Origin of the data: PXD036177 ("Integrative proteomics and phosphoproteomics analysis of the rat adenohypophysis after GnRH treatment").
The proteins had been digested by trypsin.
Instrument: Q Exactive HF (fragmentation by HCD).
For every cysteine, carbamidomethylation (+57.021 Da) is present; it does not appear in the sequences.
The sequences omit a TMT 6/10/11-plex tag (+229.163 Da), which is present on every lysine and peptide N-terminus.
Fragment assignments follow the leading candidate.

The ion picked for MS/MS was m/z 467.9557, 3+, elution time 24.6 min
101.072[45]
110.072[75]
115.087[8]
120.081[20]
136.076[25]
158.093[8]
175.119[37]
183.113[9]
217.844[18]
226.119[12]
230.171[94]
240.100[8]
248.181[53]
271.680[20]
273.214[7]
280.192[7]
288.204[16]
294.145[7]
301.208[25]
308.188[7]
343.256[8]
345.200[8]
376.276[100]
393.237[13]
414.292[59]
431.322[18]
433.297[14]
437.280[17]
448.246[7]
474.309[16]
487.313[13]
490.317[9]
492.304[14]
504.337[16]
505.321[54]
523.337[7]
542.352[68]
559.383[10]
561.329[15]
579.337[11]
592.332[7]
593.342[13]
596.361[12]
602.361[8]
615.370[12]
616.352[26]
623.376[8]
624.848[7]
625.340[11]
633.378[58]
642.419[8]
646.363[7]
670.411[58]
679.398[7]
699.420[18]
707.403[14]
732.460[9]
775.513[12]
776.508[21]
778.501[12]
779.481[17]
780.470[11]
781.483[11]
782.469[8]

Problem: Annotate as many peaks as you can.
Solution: {"y1": 376.28, "y2": 505.32, "y3": 633.38, "b1": 301.21, "b2": 414.29, "b3": 542.35, "b4": 670.41, "y2-H2O": 487.31, "y3-H2O": 615.37, "y3-NH3": 616.35, "y3-H2O^2": 308.19, "a1": 273.21, "a4": 642.42, "Q immonium": 101.07, "whole tag": 230.17}

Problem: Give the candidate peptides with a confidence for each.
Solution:
#1 ALQQVQEK, probability 99%

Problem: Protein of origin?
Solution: Nuclear mitotic apparatus protein 1 (Numa1, F1LW91), residues 873 to 880.

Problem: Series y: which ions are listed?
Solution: y1, y2 and y3.

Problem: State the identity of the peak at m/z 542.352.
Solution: For m/z 542.352, the assignment is b3: the first 3 residues (ALQ), charge 1+.